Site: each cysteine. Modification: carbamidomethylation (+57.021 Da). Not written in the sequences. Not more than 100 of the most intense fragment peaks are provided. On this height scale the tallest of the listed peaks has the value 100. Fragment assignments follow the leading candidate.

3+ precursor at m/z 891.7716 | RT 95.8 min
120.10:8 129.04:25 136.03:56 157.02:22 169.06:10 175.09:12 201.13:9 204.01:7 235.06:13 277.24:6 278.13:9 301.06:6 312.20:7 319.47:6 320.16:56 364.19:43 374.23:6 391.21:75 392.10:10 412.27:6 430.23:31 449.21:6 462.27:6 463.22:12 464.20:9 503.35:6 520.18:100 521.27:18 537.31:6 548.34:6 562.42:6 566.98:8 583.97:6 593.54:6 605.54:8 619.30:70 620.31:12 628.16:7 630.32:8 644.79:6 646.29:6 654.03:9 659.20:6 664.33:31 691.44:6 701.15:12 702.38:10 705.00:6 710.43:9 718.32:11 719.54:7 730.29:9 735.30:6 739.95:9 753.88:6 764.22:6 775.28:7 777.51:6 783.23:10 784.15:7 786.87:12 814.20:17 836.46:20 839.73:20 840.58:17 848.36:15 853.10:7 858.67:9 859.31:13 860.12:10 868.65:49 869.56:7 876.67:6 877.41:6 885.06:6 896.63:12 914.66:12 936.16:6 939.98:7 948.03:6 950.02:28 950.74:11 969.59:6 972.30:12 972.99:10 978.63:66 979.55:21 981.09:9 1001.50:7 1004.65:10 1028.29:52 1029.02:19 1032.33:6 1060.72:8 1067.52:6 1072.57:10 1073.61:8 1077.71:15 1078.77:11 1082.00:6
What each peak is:
129.04 → a1 or y1-H2O
136.03 → imm Y
157.02 → b1
320.16 → b2
391.21 → b3
392.10 → b3 isotope
412.27 → y4-H2O
430.23 → y4
520.18 → b4
521.27 → b4 isotope
619.30 → b5
620.31 → b5 isotope
646.29 → y6-H2O
654.03 → y12++
664.33 → y6
718.32 → b6 or y7-NH3
735.30 → y7
739.95 → y14++
783.23 → y15++
836.46 → y8
839.73 → y16++ or y24+++
868.65 → y17++
950.02 → y18++
978.63 → y19++
1028.29 → y20++
1072.57 → y10
1073.61 → y10 isotope
1077.71 → y21++
Peptide call: (carb)-IYAEVVGYGLSGDAYHVTAPHPEGK
Probability: 90%
Modified residues: carbamylation on the N-terminus

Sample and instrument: The study's record names Rhizobium sp. Leaf68 and Sphingomonas sp. Leaf257. The sample was digested using trypsin. Spectra were acquired by HCD fragmentation; the instrument was Orbitrap Fusion. The fragment scans are low resolution (about ±0.5 m/z).